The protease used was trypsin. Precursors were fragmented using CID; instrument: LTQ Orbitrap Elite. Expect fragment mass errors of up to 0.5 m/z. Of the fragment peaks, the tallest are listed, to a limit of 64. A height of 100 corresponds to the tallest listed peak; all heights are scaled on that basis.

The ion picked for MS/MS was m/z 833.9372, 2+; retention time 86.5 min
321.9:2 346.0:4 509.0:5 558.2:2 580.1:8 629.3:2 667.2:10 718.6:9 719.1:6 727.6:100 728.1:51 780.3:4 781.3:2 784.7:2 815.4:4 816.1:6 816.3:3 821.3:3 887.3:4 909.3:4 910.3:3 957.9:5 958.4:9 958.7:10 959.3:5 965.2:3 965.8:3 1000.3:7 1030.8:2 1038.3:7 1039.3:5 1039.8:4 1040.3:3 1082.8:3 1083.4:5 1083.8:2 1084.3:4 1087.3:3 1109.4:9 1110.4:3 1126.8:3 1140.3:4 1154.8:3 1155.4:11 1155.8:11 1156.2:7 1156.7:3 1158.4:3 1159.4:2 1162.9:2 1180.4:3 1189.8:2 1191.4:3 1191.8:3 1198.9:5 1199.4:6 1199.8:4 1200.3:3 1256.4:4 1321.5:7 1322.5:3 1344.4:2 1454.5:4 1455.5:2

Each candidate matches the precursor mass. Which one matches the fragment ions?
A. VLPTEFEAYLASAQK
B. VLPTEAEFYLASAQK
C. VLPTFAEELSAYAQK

VLPTFAEELSAYAQK (C).

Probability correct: 99%
Fragment matches: [(346.0, "y3"), (509.0, "y4"), (580.1, "y5"), (667.2, "y6"), (780.3, "y7"), (909.3, "y8"), (1038.3, "y9"), (1109.4, "y10"), (1256.4, "y11"), (1454.5, "y13"), (727.6, "y13++"), (558.2, "b5"), (629.3, "b6"), (887.3, "b8"), (1000.3, "b9"), (1087.3, "b10"), (1158.4, "b11"), (1321.5, "b12"), (718.6, "y13-H2O++"), (1140.3, "b11-H2O"), (781.3, "y7 isotope"), (910.3, "y8 isotope"), (1039.3, "y9 isotope"), (1110.4, "y10 isotope"), (1159.4, "b11 isotope"), (1322.5, "b12 isotope"), (1455.5, "y13 isotope")]